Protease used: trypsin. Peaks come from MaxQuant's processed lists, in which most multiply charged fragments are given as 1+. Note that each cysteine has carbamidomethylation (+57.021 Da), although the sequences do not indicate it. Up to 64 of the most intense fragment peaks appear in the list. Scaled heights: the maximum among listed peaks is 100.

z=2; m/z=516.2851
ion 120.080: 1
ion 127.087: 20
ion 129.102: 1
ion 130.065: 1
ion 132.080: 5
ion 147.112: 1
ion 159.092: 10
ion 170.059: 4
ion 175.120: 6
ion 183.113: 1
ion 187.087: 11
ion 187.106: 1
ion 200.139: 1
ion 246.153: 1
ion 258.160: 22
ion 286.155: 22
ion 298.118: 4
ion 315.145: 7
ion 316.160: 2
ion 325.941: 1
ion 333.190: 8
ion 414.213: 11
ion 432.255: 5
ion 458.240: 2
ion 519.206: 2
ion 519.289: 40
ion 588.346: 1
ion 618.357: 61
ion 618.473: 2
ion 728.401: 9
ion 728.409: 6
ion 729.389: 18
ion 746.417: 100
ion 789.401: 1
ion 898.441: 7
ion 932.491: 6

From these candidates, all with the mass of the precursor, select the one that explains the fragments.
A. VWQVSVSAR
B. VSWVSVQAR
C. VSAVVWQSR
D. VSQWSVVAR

Option A, VWQVSVSAR.

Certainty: confident
Matched peaks:
159.09	Imm-W
175.12	y1
187.11	internal VS
246.15	y2
258.16	a2
286.16	b2
315.15	internal WQ
316.16	y3-NH3
333.19	y3
414.21	b3
432.26	y4
458.24	y8-NH3++
519.29	y5
618.36	y6
728.40	y7-H2O
729.39	y7-NH3
746.42	y7
932.49	y8